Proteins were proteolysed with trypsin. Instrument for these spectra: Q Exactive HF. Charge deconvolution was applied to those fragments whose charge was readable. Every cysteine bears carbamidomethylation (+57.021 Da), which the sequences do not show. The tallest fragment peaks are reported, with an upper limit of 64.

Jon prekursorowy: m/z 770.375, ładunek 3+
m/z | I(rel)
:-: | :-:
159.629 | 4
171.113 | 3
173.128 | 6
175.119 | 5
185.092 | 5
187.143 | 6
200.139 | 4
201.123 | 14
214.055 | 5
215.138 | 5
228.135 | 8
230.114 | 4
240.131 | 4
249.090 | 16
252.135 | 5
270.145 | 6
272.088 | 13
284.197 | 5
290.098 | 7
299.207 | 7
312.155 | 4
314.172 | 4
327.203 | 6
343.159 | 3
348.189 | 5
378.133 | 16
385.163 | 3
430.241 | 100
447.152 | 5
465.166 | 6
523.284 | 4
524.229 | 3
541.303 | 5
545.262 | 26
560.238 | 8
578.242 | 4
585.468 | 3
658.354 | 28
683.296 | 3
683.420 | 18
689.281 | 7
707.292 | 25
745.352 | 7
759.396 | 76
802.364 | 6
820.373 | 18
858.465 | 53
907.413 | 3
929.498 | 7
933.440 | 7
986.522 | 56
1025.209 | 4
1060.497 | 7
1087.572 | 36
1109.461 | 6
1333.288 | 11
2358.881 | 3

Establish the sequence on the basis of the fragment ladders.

Precursor record: m/z 770.375 | charge 3+ | neutral mass 2308.103 Da.

y ladder, starting at 19.018 for water plus a proton, read from the C-terminus:
y1 175.119: +156.101 = R
y ion 430.241: +255.122 = an unresolved gap
y ion 545.262: +115.021 = D
y ion 658.354: +113.092 = L/I
y ion 759.396: +101.042 = T
y ion 858.465: +99.069 = V
y ion 929.498: +71.033 = A
y ion 986.522: +57.024 = G
y ion 1087.572: +101.050 = T
Taking the last y ion from MH+ leaves 1221.54 = an unresolved gap

b-ion ladder, read starting at the N-terminus, from a single proton (1.007):
b2 249.090: +248.083 = a gap that may be M(+15.99) + T (this step gives no order)
b3 378.133: +129.043 = E
b4 465.166: +87.033 = S
b5 578.242: +113.076 = L/I
b6 707.292: +129.050 = E
b7 820.373: +113.081 = L/I
b8 907.413: +87.040 = S
b10 1109.461: +202.048 = a gap that may be D + S (this step gives no order)

Between the cleavages of b 1109.461 and y 1087.572, by the precursor mass: 113.08 = L/I

The steps fix {248.083}ESLELS{202.048}LTGAVTLD{255.122}R, where a mass stands for residues that they leave open. Leu and Ile weigh the same, so both are written L.

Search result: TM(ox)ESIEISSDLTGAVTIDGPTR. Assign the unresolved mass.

TM(ox) weighs 248.083, for the gap of 248.083.
SD weighs 202.059, for the gap of 202.048.
GPT weighs 255.122, for the gap of 255.122.
Whole peptide: calculated 2308.110 Da, measured 2308.103.

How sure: almost certain, 99%
What each peak is: y4 (430.241), y7 (759.396), y10 (986.522), y8 (858.465), y11 (1087.572), y6 (658.354), y5 (545.262), b6 (707.292), b7 (820.373), b3 (378.133), b2 (249.090), internal SI (201.123), internal SSD-18 (272.088), b5-18 (560.238), internal GAV (228.135), b6-18 (689.281), internal SSD (290.098), y9 (929.498), internal LT-28 (187.143), b7-18 (802.364), internal SI-28 (173.128), b4 (465.166), b10 (1109.461), internal LT (215.138), y1 (175.119), b4-18 (447.152), b2-64 (185.092), b5 (578.242), internal TGA (230.114), b8 (907.413), internal AV (171.113)